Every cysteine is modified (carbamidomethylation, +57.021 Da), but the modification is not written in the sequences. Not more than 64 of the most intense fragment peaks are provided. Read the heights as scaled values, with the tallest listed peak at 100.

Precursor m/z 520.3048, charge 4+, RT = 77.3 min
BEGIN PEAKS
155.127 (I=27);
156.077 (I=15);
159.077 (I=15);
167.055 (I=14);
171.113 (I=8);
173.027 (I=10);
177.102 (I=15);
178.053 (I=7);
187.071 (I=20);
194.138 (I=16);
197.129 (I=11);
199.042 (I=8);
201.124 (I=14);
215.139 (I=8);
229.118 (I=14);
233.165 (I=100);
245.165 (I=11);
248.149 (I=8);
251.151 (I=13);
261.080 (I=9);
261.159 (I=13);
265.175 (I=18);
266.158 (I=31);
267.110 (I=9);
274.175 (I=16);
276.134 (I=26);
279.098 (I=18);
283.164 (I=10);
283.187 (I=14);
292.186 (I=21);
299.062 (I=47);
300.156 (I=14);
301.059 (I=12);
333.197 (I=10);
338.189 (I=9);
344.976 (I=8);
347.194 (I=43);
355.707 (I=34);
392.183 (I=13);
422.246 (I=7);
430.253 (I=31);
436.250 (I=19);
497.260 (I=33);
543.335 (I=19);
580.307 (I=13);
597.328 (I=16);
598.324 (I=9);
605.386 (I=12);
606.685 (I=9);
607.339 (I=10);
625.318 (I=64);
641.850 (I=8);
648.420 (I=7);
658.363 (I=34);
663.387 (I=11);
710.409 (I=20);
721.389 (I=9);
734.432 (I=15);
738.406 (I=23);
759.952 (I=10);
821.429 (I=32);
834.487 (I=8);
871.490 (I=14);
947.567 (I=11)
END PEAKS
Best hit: FIGELGK[Label:13C(6)15N(2)]LDLIHESILHK[Label:13C(6)15N(2)]
Match confidence: good, 90%
Mods: a heavy SILAC label on K7 and a heavy SILAC label on K18; Precursor mass error: -0.3 ppm; Intensity explained: 25%; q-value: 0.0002; Organism: Homo sapiens; Measured neutral mass: 2077.190 Da; Stretches of unproven order: F1-I2, G3-L5, G6-K7, L8-I11, S14-L16
Fragment assignments:
* 155.127 = y(1)
* 292.186 = y(2)
* 605.386 = y(5)
* 734.432 = y(6)
* 871.490 = y(7)
* 436.250 = y(7)^2
* 663.387 = y(11)^2
* 759.952 = y(13)^2
* 606.685 = y(16)^3
* 261.159 = b(2)
* 274.175 = y(2)-H2O
* 233.165 = a(2)
* 300.156 = internal IGE
* 422.246 = internal GK[Label:13C(6)15N(2)]LD

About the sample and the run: The sample was prepared from Homo sapiens. Conditions of this sample: strain: HEK293; material: cells; extract: streptavidin pulldown; silac mix: light naive cells vs heavy SBP-tagged eIF4A1-expressing cells. Protease used: trypsin. The instrument used was Q Exactive.